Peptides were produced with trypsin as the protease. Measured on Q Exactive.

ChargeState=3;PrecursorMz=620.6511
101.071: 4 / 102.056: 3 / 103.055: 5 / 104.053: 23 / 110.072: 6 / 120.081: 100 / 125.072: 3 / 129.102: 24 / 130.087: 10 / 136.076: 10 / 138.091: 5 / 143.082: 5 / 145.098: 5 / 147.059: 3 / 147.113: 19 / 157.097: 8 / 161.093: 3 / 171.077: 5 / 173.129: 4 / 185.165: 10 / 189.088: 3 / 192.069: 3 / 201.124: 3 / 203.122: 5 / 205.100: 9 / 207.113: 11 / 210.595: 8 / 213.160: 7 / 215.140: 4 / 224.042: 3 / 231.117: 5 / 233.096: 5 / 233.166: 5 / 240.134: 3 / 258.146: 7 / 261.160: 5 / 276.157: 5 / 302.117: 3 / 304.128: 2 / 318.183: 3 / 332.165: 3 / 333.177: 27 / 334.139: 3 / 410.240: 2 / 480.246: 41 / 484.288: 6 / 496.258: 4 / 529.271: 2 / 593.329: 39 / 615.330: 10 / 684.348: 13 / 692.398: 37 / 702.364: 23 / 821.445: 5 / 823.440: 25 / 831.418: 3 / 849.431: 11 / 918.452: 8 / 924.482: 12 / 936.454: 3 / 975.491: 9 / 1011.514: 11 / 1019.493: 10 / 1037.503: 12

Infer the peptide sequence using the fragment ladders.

The precursor at m/z 620.6511, charge 3+, has a neutral mass of 1858.931 Da.

y series from the C-terminal end, starting value H2O + H+ (19.018):
y1 147.113: +128.095 = K
y2 276.157: +129.044 = E
y3 333.177: +57.020 = G
y4 480.246: +147.069 = F
y5 593.329: +113.083 = L/I
y6 692.398: +99.069 = V
y7 823.440: +131.042 = M
y8 924.482: +101.042 = T
y9 1011.514: +87.032 = S
Beyond the last y ion, up to the whole peptide (MH+): 848.42 = a stretch of undetermined residues

b series (read from the N-terminus; start 1.007, a proton):
b(n) 484.288: +483.281 = a stretch of undetermined residues
b(n) 615.330: +131.042 = M
b(n) 702.364: +87.034 = S
b(n) 849.431: +147.067 = F
b(n) 936.454: +87.023 = S
b(n) 1037.503: +101.049 = T

These singly charged ions give only part of the sequence: [483.281 Da]MSFSTMVLFGEK. Each L may be isoleucine.

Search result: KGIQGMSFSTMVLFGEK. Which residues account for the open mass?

Gap 483.281 -> KGIQG (483.281)
Peptide mass: 1858.932 Da (calculated).

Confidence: 99%
Assignments:
101.07: Imm-Q
102.06: Imm-E
104.05: Imm-M
120.08: Imm-F
129.10: y1-H2O
130.09: y1-NH3
147.11: y1
161.09: internal ST-CO
171.08: internal ST-H2O
185.17: internal VL-CO
189.09: internal ST
203.12: internal MV-CO
205.10: internal TM-CO
213.16: internal VL
231.12: internal MV
233.10: internal TM
233.17: internal LF-CO
258.15: y2-H2O
261.16: internal LF
276.16: y2
318.18: internal LFG
332.17: internal TMV
333.18: y3
334.14: internal FGE
410.24: b4-NH3
480.25: y4
484.29: b5
593.33: y5
615.33: b6
684.35: b7-H2O
692.40: y6
702.36: b7
823.44: y7
831.42: b8-H2O
849.43: b8
918.45: b9-H2O
924.48: y8
936.45: b9
1011.51: y9
1019.49: b10-H2O
1037.50: b10